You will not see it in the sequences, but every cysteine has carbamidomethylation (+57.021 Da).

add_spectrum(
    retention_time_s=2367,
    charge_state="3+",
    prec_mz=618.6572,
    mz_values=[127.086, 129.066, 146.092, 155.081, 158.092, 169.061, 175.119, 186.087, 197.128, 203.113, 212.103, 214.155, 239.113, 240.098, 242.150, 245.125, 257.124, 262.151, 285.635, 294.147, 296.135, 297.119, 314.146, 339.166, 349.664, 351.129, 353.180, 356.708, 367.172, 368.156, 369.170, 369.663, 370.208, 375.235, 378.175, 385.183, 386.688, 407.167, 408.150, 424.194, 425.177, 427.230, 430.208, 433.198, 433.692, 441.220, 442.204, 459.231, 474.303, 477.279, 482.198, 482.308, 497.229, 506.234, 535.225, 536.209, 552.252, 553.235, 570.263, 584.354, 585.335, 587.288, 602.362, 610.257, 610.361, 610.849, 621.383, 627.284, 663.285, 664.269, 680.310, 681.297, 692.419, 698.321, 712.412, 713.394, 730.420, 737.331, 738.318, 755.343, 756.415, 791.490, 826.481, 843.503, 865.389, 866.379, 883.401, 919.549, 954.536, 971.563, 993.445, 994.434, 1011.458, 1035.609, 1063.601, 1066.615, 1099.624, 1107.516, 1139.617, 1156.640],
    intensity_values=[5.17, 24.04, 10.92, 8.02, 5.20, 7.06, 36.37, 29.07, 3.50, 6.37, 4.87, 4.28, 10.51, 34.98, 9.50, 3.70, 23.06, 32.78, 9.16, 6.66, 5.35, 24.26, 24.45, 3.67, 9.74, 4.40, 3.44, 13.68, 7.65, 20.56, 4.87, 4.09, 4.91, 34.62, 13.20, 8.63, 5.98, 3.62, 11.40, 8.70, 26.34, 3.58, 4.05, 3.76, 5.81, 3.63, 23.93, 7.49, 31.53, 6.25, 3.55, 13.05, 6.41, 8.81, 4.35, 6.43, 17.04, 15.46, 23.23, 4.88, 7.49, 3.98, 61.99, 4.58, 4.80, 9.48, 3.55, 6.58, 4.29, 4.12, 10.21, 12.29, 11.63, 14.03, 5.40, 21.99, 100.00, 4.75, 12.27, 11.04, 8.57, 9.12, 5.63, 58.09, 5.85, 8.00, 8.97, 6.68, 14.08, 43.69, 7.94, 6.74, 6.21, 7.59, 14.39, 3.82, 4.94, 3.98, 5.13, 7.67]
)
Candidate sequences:
1. QQQGQQGQQLQQVISR - high, 99%
Modified residues: none
Precursor mass error: -0.3 ppm
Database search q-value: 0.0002
Observed mass: 1852.950 Da
Identified fragments: [(158.092, "y1-NH3"), (175.119, "y1"), (186.087, "internal QG"), (214.155, "internal QL-CO"), (239.113, "b2-H2O"), (240.098, "b2-NH3"), (242.150, "internal QL"), (245.125, "y2-NH3"), (257.124, "b2"), (262.151, "y2"), (314.146, "internal QQG"), (356.708, "y6-H2O 2+"), (367.172, "b3-H2O"), (368.156, "b3-NH3"), (370.208, "internal QQL"), (375.235, "y3"), (385.183, "b3"), (424.194, "b4-H2O"), (425.177, "b4-NH3"), (427.230, "internal GQQL"), (442.204, "b4"), (474.303, "y4"), (477.279, "y8-H2O 2+"), (552.252, "b5-H2O"), (553.235, "b5-NH3"), (570.263, "b5"), (584.354, "y5-H2O"), (585.335, "y5-NH3"), (602.362, "y5"), (680.310, "b6-H2O"), (681.297, "b6-NH3"), (698.321, "b6"), (712.412, "y6-H2O"), (713.394, "y6-NH3"), (730.420, "y6"), (737.331, "b7-H2O"), (738.318, "b7-NH3"), (755.343, "b7"), (826.481, "y7-NH3"), (843.503, "y7"), (865.389, "b8-H2O"), (866.379, "b8-NH3"), (883.401, "b8"), (954.536, "y8-NH3"), (971.563, "y8"), (993.445, "b9-H2O"), (994.434, "b9-NH3"), (1011.458, "b9"), (1099.624, "y9"), (1107.516, "b10-NH3"), (1139.617, "y10-NH3"), (1156.640, "y10")]
Likely interfering peptide: GPFQVARPPIR, charge 2, m/z 619.36; its peaks: b2 155.081, b4 430.208, y4 482.308, b7 756.415, b10 1063.601

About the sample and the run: Recorded for this sample: organism: Brassica napus; material: rapeseed protein isolate; extract: alkaline extraction, acid precipitation, soluble at pH 7.2, ultrafiltration 3 kDa. Digestion enzyme: trypsin. Precursors were fragmented using HCD; instrument: Orbitrap Exploris 480.